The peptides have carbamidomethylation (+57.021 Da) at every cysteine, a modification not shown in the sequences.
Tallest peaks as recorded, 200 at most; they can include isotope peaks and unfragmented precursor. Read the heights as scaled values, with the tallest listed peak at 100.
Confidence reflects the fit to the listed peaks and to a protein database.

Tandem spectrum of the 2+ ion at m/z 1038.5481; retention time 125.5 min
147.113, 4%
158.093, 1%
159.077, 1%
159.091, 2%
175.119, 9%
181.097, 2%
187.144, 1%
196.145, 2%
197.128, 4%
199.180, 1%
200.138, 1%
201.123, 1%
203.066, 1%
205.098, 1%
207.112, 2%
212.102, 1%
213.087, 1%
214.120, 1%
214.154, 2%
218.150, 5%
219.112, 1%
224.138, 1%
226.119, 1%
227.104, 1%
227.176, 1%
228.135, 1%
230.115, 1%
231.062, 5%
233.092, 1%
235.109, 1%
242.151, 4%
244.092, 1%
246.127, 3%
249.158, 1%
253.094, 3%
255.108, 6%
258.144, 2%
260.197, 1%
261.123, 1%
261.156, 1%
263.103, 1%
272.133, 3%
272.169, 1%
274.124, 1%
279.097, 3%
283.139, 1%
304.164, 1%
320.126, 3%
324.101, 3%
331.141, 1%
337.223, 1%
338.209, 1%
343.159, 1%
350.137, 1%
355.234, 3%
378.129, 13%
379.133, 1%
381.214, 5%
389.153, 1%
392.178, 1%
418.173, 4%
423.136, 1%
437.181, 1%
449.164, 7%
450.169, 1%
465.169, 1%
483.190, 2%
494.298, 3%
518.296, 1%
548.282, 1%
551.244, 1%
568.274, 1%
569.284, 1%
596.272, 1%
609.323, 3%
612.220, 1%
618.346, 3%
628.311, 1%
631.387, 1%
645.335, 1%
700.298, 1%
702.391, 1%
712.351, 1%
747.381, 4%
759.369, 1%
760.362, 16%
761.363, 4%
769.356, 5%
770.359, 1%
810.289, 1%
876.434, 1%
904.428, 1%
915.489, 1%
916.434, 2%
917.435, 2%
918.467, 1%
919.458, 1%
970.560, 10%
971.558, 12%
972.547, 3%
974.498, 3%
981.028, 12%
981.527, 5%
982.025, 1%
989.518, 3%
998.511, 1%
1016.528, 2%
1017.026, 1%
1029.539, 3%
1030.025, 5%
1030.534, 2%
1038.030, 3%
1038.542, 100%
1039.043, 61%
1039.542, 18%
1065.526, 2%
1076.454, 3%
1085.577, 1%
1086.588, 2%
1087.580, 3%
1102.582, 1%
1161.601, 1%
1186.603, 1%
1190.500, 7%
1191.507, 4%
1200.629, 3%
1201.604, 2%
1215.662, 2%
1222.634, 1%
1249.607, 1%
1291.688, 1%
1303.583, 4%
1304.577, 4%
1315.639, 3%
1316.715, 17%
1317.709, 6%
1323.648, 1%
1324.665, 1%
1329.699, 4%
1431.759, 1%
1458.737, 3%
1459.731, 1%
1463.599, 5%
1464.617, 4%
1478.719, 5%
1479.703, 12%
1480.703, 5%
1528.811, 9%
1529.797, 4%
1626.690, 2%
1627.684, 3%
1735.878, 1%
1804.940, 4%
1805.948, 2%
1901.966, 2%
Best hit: DRYLPDTLLLEECGLLR
Estimated probability: 99%
Precursor mass error: +4.6 ppm | Intensity explained: 56% | Protein match: Catechol O-methyltransferase (COMT, P21964) | Position in protein: 195-211 | Precursor neutral mass: 2075.082 Da | Order not fixed by the main ion series: Y3-L4, C13-L16
What each peak is: y1-NH3 (158.093) | y1 (175.119) | b2-NH3 (255.108) | b2 (272.133) | internal CGL (331.141) | b3-NH3 (418.173) | b4 (548.282) | y5 (618.346) | b5-NH3 (628.311) | b5 (645.335) | y6 (747.381) | b6 (760.362) | b6 iso1 (761.363) | y7 (876.434) | b8 (974.498) | y16²⁺ (981.028) | y16²⁺ iso1 (981.527) | y16²⁺ iso2 (982.025) | y8 (989.518) | prec-H2O²⁺ (1029.539) | prec-NH3²⁺ (1030.025) | prec-NH3²⁺ iso1 (1030.534) | prec²⁺ (1038.542) | prec²⁺ iso1 (1039.043) | prec²⁺ iso2 (1039.542) | y9-NH3 (1085.577) | y9-NH3 iso1 (1086.588) | b9 (1087.580) | y9 (1102.582) | y10 (1215.662) | y11 (1316.715) | y11 iso1 (1317.709) | b11 (1329.699) | y12 (1431.759) | b12 (1458.737) | b12 iso1 (1459.731) | y13 (1528.811) | y15 (1804.940) | y15 iso1 (1805.948) | b16 (1901.966)

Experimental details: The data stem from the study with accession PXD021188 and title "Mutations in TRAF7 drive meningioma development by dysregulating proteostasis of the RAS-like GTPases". Sample species: Homo sapiens. The enzyme used for digestion was trypsin. Which instrument? Q Exactive HF.